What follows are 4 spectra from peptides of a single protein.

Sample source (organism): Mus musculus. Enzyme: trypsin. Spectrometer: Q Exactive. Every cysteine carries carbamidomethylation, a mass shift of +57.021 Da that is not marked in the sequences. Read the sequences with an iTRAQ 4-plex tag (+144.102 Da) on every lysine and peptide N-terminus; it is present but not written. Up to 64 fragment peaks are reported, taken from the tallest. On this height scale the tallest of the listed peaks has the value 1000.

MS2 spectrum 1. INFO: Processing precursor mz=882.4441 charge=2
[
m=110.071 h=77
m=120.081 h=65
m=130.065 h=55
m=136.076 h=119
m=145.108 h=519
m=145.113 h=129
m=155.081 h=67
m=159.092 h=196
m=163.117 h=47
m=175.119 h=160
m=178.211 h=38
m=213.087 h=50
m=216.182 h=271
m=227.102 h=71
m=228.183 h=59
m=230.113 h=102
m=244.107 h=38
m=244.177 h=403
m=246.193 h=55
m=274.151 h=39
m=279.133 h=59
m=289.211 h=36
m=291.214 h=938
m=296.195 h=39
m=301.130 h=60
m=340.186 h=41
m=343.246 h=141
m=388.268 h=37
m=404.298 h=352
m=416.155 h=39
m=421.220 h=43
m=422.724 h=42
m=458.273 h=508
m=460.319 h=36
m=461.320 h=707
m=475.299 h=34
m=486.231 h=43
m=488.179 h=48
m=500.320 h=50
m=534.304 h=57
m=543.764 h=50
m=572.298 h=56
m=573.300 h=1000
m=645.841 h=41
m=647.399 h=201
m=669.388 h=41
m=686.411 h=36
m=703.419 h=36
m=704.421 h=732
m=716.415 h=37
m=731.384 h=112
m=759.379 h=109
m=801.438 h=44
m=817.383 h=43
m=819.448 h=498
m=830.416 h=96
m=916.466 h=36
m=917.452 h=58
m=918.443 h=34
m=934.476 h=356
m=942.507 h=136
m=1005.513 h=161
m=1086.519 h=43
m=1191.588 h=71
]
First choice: VVDDWAN[Deamidated]DGWGLK - 0.99
Interpreted peaks:
145.108 whole tag
159.092 immonium W
216.182 a1
244.107 GW internal
244.177 b1
291.214 y1
301.130 GWG internal
343.246 b2
404.298 y2
416.155 DGWG internal
458.273 b3
461.320 y3
488.179 DDWA internal
573.300 b4
647.399 y4
704.421 y5
731.384 a5
759.379 b5
801.438 y6-H2O
819.448 y6
830.416 b6
916.466 y7-H2O
917.452 y7-NH3
934.476 y7
1005.513 y8
1191.588 y9

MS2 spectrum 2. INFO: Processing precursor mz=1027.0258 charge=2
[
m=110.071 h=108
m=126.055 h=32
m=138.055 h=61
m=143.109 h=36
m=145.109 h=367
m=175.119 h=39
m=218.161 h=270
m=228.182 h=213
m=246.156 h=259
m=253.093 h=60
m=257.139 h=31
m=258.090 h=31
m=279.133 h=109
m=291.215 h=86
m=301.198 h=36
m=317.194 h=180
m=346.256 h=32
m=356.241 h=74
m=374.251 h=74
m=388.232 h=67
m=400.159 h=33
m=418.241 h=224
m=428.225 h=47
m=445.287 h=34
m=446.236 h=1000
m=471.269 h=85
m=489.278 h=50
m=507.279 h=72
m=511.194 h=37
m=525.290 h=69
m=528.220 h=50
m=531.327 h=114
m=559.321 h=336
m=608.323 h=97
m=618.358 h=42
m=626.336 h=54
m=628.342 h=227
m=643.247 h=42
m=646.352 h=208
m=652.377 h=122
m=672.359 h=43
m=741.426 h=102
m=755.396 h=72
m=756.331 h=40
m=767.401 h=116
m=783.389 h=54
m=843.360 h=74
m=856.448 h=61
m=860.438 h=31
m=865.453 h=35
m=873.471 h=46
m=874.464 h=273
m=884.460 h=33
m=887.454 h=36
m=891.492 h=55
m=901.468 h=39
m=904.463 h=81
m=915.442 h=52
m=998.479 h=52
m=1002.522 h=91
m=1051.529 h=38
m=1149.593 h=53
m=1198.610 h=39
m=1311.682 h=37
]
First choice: TAELSLDQFHDKTPY - 0.99
Interpreted peaks:
110.071 immonium H
145.109 whole tag
218.161 a1
246.156 b1
253.093 HD internal
279.133 y2
317.194 b2
346.256 KT-CO internal
356.241 KT-H2O internal
374.251 KT internal
388.232 DK internal
400.159 FHD internal
418.241 a3
428.225 b3-H2O
446.236 b3
471.269 DKT-H2O internal
489.278 DKT internal
525.290 HDK internal
528.220 DQFH internal
531.327 a4
559.321 b4
618.358 a5
626.336 HDKT internal
628.342 b5-H2O
646.352 b5
652.377 y4
672.359 FHDK internal
741.426 b6-H2O
767.401 y5
856.448 b7-H2O
874.464 b7
904.463 y6
1002.522 b8
1051.529 y7
1149.593 b9

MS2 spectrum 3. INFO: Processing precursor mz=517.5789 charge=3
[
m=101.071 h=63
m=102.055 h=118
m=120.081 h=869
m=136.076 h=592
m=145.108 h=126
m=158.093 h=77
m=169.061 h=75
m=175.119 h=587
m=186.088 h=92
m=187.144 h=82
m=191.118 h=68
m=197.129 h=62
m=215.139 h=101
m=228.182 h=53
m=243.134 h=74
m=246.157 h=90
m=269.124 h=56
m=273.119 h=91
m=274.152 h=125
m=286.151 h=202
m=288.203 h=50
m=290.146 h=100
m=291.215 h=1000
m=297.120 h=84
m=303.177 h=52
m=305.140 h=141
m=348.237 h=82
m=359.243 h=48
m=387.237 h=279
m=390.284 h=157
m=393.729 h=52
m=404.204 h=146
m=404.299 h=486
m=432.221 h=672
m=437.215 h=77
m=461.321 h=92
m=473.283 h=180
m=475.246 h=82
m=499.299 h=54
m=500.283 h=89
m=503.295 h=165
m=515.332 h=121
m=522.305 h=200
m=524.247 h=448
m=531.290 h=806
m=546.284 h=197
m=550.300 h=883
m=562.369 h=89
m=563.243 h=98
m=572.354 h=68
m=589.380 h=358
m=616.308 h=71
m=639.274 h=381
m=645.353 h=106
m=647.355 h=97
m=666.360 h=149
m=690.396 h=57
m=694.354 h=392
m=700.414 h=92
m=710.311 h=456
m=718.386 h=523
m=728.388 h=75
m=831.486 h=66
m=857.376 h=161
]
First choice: TGEVYFADSFDR - 0.99
Interpreted peaks:
102.055 immonium E
120.081 immonium F
136.076 immonium Y
145.108 whole tag
158.093 y1-NH3
175.119 y1
246.157 b1
273.119 y2-NH3
290.146 y2
303.177 b2
432.221 b3
437.215 y3
503.295 a4
524.247 y4
531.290 b4
639.274 y5
666.360 a5
694.354 b5
710.311 y6
857.376 y7

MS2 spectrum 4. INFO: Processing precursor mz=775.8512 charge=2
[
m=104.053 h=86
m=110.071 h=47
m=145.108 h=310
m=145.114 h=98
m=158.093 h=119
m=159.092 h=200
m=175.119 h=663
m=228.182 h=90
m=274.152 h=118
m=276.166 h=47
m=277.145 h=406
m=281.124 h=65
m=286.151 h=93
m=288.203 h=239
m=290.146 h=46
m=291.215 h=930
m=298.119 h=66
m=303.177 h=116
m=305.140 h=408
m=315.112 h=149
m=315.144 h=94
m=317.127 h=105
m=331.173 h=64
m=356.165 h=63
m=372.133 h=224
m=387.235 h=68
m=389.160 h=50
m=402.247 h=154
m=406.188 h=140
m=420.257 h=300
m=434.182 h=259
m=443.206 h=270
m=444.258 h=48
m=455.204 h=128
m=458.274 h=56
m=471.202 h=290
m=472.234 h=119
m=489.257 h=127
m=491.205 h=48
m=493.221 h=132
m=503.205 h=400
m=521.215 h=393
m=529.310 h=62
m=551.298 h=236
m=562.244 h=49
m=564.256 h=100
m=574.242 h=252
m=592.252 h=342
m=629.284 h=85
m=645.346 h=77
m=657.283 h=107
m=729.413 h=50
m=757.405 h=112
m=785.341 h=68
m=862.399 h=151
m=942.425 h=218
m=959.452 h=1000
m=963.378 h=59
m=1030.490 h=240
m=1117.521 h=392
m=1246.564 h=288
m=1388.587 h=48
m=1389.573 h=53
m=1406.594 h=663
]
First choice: CESAPGCGVWQR - 0.99
Interpreted peaks:
145.108 whole tag
158.093 y1-NH3
159.092 immonium W
175.119 y1
277.145 a1
286.151 y2-NH3
303.177 y2
305.140 b1
315.112 PGC internal
315.144 WQ internal
317.127 CGV internal
372.133 PGCG internal
406.188 a2
434.182 b2
471.202 PGCGV internal
472.234 y3-NH3
489.257 y3
493.221 a3
503.205 b3-H2O
521.215 b3
564.256 a4
574.242 b4-H2O
592.252 b4
645.346 y5
657.283 PGCGVW internal
862.399 y7
942.425 y8-NH3
959.452 y8
963.378 b8
1030.490 y9
1117.521 y10
1246.564 y11

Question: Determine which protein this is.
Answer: Calnexin (Canx, P35564).

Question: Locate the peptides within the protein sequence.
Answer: TGEVYFADSFDR (67-78), TAELSLDQFHDKTPY (172-186), CESAPGCGVWQR (361-372), VVDDWANDGWGLK (447-459).

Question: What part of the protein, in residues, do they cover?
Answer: 52 of 591 residues, which is 9%.